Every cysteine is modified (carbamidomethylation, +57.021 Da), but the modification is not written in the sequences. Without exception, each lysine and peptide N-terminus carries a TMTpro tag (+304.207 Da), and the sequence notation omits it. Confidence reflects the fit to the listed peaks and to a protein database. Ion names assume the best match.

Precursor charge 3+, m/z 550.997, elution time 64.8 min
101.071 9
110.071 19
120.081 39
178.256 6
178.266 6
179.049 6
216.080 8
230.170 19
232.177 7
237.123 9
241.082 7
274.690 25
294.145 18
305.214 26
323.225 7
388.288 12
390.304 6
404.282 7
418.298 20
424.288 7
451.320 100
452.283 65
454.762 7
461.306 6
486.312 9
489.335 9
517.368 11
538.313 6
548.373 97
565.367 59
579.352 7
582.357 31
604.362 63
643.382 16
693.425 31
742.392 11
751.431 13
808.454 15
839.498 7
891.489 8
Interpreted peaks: 101.071 imm. Q, 120.081 imm. F, 274.690 y2^2+, 305.214 intact tag, 424.288 a1, 451.320 y1, 452.283 b1, 548.373 y2, 565.367 b2, 693.425 b3
Proposed sequence: FLQEN[Ammonia-loss]LAPK
Probability: 0.50

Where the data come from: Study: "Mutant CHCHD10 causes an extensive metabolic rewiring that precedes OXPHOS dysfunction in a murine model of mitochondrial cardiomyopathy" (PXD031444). Source species: Mus musculus. Experimental condition: material: heart. Protein cleavage by trypsin. The instrument was Orbitrap Fusion Lumos, and the fragmentation method was HCD.